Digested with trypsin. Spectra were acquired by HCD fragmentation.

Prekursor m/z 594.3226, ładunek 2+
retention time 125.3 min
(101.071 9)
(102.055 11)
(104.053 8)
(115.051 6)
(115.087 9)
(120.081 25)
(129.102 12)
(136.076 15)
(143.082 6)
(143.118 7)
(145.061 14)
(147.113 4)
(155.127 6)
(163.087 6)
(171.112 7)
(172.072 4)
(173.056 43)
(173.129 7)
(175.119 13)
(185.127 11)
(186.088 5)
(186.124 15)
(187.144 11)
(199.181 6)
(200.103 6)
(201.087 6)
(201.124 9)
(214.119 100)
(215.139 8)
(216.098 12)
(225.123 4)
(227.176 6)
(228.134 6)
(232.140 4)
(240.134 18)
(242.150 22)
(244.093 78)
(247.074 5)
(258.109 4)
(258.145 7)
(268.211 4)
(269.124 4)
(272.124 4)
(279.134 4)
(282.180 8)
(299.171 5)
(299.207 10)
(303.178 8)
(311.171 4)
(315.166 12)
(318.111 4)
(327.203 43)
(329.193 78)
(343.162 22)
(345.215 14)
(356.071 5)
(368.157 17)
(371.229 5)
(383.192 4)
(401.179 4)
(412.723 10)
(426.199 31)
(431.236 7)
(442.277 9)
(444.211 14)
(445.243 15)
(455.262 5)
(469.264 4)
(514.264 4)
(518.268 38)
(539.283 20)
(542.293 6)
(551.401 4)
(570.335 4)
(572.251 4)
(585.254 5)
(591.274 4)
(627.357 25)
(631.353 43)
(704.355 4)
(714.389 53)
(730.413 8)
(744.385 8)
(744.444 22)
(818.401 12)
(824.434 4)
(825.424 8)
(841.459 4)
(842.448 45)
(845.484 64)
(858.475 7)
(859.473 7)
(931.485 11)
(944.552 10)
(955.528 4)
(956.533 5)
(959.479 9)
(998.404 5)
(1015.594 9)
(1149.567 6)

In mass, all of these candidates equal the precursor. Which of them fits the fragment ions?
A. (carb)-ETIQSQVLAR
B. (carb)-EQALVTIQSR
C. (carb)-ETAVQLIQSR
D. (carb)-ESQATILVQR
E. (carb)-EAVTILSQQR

Choose E, (carb)-EAVTILSQQR. Per candidate, the matched b and y ions number 3 for A, 3 for B, 5 for C, 4 for D and 13 for E.

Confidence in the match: near certain
Annotation: {"y1": 175.119, "y2": 303.178, "y3": 431.236, "y4": 518.268, "y5": 631.353, "y6": 744.444, "y7": 845.484, "y8": 944.552, "y9": 1015.594, "b1": 173.056, "b2": 244.093, "b3": 343.162, "b4": 444.211, "b4-H2O": 426.199, "b5-H2O": 539.283, "a1": 145.061, "a2": 216.098, "a3": 315.166, "immonium Q": 101.071, "immonium E": 102.055}